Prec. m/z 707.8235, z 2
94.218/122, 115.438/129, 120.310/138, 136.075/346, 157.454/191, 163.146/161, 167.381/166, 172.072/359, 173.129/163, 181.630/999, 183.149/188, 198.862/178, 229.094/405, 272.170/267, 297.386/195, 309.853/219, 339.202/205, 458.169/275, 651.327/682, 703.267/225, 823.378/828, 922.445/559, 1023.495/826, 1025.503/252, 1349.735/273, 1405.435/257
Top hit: NGGYTVGDFMTPR 99%
Mods: none; Theoretical neutral mass: 1413.6347 Da; Precursor mass error: -1.6 ppm; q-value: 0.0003; Observed mass: 1413.632 Da
Fragment assignments:
136.075 → Y immonium
172.072 → b2
229.094 → b3
272.170 → y2
651.327 → y5
823.378 → y7
922.445 → y8
1023.495 → y9

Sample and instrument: The sample comes from Arabidopsis thaliana. The study asks how light and the E3 ligase COP1 control intron retention and nuclear detainment of intron-retained transcripts through the spliceosome during Arabidopsis seedling photomorphogenesis. For this proteomics part, tagged dominant cop1-6 suppressor proteins (DCS1–DCS6) were immunoprecipitated from overexpression lines, and co-purified proteins were identified to define the DCS interactomes and their links to the spliceosome. Sample conditions: genotype: DCS2 overexpression (YFP tag); treatment: immunoprecipitation bait DCS2 (YFP tag). The sample was digested using trypsin. Fragment spectra were generated by HCD and measured on Orbitrap Fusion.